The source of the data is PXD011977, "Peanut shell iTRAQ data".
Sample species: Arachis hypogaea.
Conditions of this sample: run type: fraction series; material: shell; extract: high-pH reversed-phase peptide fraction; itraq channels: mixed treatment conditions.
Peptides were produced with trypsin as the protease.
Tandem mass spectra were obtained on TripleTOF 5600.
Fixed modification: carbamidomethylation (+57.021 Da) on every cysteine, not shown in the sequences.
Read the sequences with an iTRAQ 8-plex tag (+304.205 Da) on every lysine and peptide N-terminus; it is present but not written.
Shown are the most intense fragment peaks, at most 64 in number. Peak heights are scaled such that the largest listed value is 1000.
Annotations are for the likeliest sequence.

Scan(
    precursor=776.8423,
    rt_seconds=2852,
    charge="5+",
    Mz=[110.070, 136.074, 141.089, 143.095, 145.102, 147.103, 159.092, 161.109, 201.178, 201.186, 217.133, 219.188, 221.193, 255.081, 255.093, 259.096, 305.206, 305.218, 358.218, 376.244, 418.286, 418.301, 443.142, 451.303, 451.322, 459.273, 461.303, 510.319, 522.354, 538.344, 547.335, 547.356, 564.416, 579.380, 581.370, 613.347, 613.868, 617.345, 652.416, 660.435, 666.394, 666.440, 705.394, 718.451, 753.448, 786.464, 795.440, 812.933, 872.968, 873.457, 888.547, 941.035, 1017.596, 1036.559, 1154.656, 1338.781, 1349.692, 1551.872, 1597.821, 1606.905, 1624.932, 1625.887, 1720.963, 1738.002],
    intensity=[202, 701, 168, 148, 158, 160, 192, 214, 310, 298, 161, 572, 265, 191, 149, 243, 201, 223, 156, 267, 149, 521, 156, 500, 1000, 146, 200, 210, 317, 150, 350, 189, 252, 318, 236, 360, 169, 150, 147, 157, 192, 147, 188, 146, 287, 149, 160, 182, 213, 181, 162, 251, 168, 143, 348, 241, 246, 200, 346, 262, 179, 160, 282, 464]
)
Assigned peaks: {"451.322": "y_1", "564.416": "y_2", "1349.692": "y_9", "941.035": "y_11²⁺", "418.301": "b_1", "718.451": "b_4", "888.547": "b_6", "1017.596": "b_7", "1154.656": "b_8", "613.347": "b_9²⁺", "1338.781": "b_10", "1624.932": "b_14", "1738.002": "b_15", "1606.905": "b_14-H2O", "1720.963": "b_15-NH3", "443.142": "int PDDD", "110.070": "imm H", "305.218": "whole tag"}
First choice: ITAQGLEHAIAGTGLYVVKPDDDLDDIK
Match probability: 0.90
Runners-up: none
Modified residues: only the fixed ones; Chemical formula: C152[13C]21H283N42[15N]3O54; Theoretical neutral mass: 3879.1398 Da; Mass error: +9.1 ppm; Intensity explained: 34%; Backbone bonds with an ion: 13 of 27